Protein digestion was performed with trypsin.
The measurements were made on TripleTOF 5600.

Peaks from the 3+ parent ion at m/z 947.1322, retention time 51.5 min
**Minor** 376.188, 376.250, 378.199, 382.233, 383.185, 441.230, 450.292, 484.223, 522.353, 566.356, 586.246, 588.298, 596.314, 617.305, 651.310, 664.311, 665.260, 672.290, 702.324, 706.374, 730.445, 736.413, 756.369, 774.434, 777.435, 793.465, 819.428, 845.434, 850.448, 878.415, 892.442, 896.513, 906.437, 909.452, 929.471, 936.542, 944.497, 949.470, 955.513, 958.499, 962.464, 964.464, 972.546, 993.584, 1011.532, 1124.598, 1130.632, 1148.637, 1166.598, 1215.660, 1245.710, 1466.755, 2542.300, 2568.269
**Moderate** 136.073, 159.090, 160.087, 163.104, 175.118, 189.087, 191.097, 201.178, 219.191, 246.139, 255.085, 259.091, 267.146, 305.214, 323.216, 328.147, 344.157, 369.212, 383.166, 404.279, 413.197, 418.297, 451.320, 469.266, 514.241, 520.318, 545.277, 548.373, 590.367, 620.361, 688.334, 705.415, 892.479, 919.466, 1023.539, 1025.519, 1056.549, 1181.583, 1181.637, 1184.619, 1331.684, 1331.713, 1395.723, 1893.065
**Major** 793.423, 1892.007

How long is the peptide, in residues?
A total of 23 residues.

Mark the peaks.
175.118: y1+ +R
793.423: y7+
892.479: y8+ +V
1023.539: y9+ +M
1124.598: y10+ +T
1181.583: y11+ +G
892.442: y16++
705.415: b4+
955.513: b6+ +SY
1056.549: b7+ +T
1184.619: b8+ +Q
1331.684: b9+ +F
246.139: y4-NH3++
819.428: y15-H2O++
774.434: b5-H2O+
1166.598: b8-H2O+
376.188: int. FID
136.073: Imm-Y
305.214: cleaved tag

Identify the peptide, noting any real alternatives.
- [+304.2054]-TAIDSYTQFIDVGTMVSPTVYAR | secure, 98%

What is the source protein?
non-specific serine/threonine protein kinase (Ahy_B03g064101, A0A444ZYU5), residues 397 to 419; it is shared, with other genes numbering 1.